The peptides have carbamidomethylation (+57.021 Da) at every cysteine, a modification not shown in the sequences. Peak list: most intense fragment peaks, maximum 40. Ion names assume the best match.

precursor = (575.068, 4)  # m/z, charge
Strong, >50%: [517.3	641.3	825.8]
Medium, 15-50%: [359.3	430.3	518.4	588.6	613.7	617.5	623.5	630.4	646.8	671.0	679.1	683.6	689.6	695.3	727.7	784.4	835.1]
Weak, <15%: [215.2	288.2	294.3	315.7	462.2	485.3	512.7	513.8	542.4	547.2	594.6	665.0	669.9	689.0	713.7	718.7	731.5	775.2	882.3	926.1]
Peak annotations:
| m/z | ion |
|---|---|
| 288.2 | y(2) +LR |
| 359.3 | y(3) +A |
| 430.3 | y(4) +A |
| 517.3 | y(5) +S |
| 630.4 | y(6) +L |
| 315.7 | y(6)^2 |
| 731.5 | y(7) +T |
| 695.3 | y(19)^3 |
| 215.2 | b(2) +IT |
| 679.1 | b(12)^2 |
| 727.7 | b(13)^2 +P |
| 669.9 | b(12)-H2O^2 |
| 775.2 | b(14)-H2O^2 |
| 718.7 | y(13)^2 or b(13)-H2O^2 |
| 518.4 | y(5)+i |
Interpretation: ITQVGSLYHEDLPITLSAALR
Confidence: very high, 99%
Formula: C103H169N27O32; Calculated mass: 2296.2427 Da; Matched intensity: 38%; Neutral mass: 2296.243 Da

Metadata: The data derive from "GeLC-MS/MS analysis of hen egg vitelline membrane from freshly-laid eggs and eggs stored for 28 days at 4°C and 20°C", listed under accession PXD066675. organism=Gallus gallus. Conditions of this sample: strain: Lohmann Tradition laying hens; material: egg vitelline membrane; time: 28 days storage; treatment: storage at 4 °C. The peptides come from proteins digested with trypsin. Spectrometer: LTQ Orbitrap Velos. Fragments were measured at unit resolution, so match them within 0.5 m/z.